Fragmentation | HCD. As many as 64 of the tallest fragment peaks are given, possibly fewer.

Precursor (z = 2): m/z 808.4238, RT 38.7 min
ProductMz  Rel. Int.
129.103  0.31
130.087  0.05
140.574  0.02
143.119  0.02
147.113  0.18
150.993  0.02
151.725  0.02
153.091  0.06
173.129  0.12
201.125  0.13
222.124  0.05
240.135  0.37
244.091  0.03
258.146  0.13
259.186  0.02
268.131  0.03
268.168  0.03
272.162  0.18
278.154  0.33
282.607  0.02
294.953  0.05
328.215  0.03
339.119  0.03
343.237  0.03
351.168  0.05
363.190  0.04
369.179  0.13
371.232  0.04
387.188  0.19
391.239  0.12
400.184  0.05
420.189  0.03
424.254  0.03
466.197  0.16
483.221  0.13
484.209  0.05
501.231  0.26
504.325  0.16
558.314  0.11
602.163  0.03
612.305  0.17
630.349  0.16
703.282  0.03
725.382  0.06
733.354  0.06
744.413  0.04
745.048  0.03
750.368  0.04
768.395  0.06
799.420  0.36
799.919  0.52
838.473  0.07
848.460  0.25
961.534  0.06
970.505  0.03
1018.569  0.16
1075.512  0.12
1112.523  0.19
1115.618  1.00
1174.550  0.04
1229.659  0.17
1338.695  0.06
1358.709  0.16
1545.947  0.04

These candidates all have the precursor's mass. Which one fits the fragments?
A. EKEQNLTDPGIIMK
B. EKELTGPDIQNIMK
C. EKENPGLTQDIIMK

C
Matched b and y ions stand at 10 for A, 8 for B and 17 for C.

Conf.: 99%
Labelled peaks: y1-18 = 129.103 | y1-17 = 130.087 | y1 = 147.113 | b2-18 = 240.135 | b2 = 258.146 | int PGL = 268.168 | int GLT = 272.162 | y2 = 278.154 | b3-18 = 369.179 | b3 = 387.188 | y3 = 391.239 | b4-18 = 483.221 | b4-17 = 484.209 | b4 = 501.231 | y4 = 504.325 | y10(2+) = 558.314 | int PGLTQD = 612.305 | b7 = 768.395 | parent-18(2+) = 799.420 | parent-17(2+) = 799.919 | y7 = 848.460 | y8 = 961.534 | y9 = 1018.569 | b10 = 1112.523 | y10 = 1115.618 | y11 = 1229.659 | b12 = 1338.695 | y12 = 1358.709